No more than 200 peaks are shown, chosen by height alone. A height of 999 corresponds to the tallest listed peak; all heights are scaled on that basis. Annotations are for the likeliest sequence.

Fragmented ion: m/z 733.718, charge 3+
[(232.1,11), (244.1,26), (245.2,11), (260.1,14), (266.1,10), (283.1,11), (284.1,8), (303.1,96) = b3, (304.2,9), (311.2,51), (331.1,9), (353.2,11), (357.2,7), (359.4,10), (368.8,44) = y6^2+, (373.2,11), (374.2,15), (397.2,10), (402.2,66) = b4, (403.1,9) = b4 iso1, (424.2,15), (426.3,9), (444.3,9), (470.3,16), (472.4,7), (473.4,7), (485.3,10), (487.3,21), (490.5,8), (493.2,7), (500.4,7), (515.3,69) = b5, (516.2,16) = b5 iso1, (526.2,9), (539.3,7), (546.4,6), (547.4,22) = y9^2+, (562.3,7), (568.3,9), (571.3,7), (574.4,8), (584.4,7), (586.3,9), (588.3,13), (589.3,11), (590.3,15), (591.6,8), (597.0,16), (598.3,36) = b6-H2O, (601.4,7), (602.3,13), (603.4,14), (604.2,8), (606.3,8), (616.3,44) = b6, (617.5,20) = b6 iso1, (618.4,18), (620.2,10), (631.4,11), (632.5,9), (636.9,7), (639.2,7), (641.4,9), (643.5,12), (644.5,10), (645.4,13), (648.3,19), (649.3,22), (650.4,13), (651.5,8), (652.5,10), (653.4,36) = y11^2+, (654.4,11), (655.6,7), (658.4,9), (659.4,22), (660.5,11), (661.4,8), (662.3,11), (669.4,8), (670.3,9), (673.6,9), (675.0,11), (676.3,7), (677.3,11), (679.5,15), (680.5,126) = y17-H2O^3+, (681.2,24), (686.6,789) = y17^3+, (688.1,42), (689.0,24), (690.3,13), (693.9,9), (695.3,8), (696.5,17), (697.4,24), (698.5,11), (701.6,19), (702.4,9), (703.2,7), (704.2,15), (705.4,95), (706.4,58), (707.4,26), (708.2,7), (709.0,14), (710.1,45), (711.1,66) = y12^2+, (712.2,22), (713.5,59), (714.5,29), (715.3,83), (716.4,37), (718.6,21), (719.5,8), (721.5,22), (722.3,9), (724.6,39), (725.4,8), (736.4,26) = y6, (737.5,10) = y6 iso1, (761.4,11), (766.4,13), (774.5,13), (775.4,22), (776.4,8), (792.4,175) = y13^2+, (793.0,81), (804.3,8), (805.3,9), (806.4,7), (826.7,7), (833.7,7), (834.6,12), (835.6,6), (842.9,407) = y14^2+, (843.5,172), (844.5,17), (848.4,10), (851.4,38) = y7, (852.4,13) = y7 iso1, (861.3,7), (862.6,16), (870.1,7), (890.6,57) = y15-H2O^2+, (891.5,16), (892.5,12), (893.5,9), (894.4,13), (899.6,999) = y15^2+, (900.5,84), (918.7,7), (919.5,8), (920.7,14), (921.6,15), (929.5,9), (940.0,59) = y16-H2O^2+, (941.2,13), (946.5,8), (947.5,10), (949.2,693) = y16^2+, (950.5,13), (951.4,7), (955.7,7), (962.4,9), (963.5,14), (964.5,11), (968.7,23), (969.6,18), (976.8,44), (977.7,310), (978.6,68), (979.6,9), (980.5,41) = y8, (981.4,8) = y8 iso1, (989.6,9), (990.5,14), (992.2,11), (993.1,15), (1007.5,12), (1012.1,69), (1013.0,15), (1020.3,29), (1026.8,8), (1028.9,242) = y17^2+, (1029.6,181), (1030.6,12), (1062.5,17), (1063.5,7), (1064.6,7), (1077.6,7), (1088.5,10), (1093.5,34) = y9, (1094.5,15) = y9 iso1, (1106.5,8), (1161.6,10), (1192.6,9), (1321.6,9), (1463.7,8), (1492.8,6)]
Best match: AAC(cam)VLTYDLVLEDPLELHK
Chance of being right: 99%
Mods: carbamidomethylation on C3; Chemical formula: C99H159N23O31S; Theoretical neutral mass: 2198.1293 Da; Share of listed intensity explained: 56%

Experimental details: Conditions of this sample: run type: standard; material: synthetic tryptic peptide pool. Instrument and fragmentation method: Orbitrap Fusion ETD, CID. Fragment masses are of low resolution, good to about 0.5 m/z. The sample consists of synthetic peptides.